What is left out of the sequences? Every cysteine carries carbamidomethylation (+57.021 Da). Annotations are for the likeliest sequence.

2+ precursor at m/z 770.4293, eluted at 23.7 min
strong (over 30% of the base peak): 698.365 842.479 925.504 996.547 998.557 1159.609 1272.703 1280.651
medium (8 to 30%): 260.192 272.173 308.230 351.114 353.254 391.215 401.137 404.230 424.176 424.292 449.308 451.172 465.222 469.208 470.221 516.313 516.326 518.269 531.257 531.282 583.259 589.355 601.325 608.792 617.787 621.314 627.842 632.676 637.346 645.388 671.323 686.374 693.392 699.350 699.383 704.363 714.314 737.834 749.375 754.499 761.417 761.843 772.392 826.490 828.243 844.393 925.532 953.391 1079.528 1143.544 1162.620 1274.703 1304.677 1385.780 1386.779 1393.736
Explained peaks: y5 601.33; y6 698.37; y8 925.50; y9 996.55; y10 1159.61; y11 1272.70; y12 1385.78; y12++ 693.39; b7 686.37; b8 842.48; b12 1280.65; b13 1393.74; y11-H2O++ 627.84; p-H2O++ 761.42; y12 M+1 1386.78
Best match: GPLLYAARPPEDLK
Probability correct: 0.99
Theoretical neutral mass: 1538.8457 Da
Error: -1.1 ppm
Explained intensity: 41%
Precursor neutral mass: 1538.844 Da

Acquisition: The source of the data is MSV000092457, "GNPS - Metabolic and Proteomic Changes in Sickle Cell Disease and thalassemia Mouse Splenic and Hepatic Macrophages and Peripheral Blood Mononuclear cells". Species: Mus musculus. Experimental condition: material: spleen macrophages; health: beta-thalassemia; genotype: Hbbth3/+ (heterozygous beta1/beta2 globin deletion). Protease for the digest: trypsin. Instrument: timsTOF Pro 2.